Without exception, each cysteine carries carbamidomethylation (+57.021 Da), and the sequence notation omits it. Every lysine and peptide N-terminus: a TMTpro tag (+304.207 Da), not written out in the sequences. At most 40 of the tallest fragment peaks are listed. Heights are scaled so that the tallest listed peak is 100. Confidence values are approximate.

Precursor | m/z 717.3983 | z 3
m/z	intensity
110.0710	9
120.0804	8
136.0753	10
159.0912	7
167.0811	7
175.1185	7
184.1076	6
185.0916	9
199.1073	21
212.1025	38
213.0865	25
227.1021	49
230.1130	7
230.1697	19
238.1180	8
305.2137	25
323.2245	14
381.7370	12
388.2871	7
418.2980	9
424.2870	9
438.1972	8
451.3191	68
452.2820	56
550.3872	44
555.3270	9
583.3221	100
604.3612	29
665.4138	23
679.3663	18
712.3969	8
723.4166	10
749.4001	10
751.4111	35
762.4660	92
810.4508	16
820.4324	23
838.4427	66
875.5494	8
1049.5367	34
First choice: FMPASPNPELPDVK (secure, 99%)
Modifications: only the fixed ones | Molecular formula: C86[13C]14H158N18[15N]4O27S | Explained intensity: 83% | Cleavages seen: 10 of 13 | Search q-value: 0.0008 | Protein: Vitamin D-binding protein (GC, Q3MHN5) | Observed mass: 2149.173 Da | Peptide ends: one end was not made by the enzyme | Residues the ladder does not order: P3-A4, P6-N7, P8-E9
Fragment assignments:
451.3191: y1 +K
550.3872: y2 +V
665.4138: y3 +D
762.4660: y4 +P
381.7370: y4++
875.5494: y5 +L
452.2820: b1 +F
583.3221: b2 +M
751.4111: b4 +PA
838.4427: b5 +S
1049.5367: b7 +PN
820.4324: b5-H2O
424.2870: a1
555.3270: a2
723.4166: a4
810.4508: a5
167.0811: internal-SP-H2O
184.1076: internal-PN-CO
185.0916: internal-SP
199.1073: internal-PE-CO
212.1025: internal-PN
213.0865: internal-PD
227.1021: internal-PE
438.1972: internal-PNPE
120.0804: immonium F
305.2137: intact tag

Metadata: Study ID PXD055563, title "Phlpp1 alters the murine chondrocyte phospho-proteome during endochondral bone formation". The biological source of the sample is Mus musculus. Recorded for this sample: material: chondrocytes; extract: total protein (unenriched); fraction: 09. Protease used: trypsin. The instrument was Orbitrap Fusion Lumos.